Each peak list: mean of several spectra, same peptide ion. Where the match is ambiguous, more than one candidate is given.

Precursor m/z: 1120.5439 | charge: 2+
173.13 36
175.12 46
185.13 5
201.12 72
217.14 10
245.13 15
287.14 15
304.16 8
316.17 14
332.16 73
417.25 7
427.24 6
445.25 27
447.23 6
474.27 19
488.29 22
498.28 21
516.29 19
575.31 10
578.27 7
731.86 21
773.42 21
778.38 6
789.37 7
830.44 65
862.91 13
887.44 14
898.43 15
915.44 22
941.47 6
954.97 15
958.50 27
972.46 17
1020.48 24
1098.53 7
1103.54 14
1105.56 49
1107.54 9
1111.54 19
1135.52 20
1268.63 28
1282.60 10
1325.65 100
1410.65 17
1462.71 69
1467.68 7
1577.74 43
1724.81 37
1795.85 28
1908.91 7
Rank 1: TVMLAFDHGYFQGPTTGLER
Reliability: 99%
Formula: C101H150N26O30S
Bonds covered: 16 of 19
Order not shown by the fragments: T1-V2, P14-T15, G17-L18
Fragment assignments:
a2: 173.13
y1: 175.12
int LA: 185.13
b2: 201.12
int ML-CO: 217.14
int ML: 245.13
y2: 304.16
int MLA: 316.17
b3: 332.16
a4: 417.25
b4-H2O: 427.24
b4: 445.25
int LAFD: 447.23
y4: 474.27
a5: 488.29
b5-H2O: 498.28
b5: 516.29
y5: 575.31
y13++: 731.86
y7: 773.42
b7: 778.38
y14++: 789.37
y8: 830.44
y15++: 862.91
a8: 887.44
y16++: 898.43
b8: 915.44
y9-NH3: 941.47
y17++: 954.97
y9: 958.50
b9: 972.46
y18++: 1020.48
y10: 1105.56
a10: 1107.54
precursor-H2O++: 1111.54
b10: 1135.52
y11: 1268.63
b11: 1282.60
y12: 1325.65
b12: 1410.65
y13: 1462.71
b13: 1467.68
y14: 1577.74
y15: 1724.81
y16: 1795.85
y17: 1908.91

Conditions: The analysed material came from Escherichia coli. Ions fragmented via HCD.